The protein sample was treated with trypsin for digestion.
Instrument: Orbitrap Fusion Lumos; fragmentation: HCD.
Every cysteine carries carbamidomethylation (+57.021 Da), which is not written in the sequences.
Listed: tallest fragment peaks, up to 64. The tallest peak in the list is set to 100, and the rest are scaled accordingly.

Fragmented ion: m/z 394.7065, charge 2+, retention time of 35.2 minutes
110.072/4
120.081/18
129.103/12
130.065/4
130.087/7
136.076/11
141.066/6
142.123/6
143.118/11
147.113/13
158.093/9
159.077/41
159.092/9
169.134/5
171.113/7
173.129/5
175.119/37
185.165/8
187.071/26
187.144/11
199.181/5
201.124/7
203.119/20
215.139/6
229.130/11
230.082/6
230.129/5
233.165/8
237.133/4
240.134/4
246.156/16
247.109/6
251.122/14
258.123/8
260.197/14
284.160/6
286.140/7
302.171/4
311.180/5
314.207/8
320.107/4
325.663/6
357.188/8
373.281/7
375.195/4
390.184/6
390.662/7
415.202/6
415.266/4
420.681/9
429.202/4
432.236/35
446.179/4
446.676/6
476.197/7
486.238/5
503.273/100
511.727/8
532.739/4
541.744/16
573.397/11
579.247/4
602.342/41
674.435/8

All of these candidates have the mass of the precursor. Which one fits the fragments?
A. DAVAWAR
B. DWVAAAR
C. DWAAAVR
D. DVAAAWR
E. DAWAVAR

Answer: A

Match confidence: 0.99
Matched peaks:
y4+	503.273
y5+	602.342
a2+	159.077
y1+	175.119
y3+	432.236
b2+	187.071
y2+	246.156
y2-NH3+	229.130
int. AV-CO	143.118
W immonium	159.092
y1-NH3+	158.093
int. AW	258.123
b3+	286.140
int. AV	171.113
int. AW-CO	230.129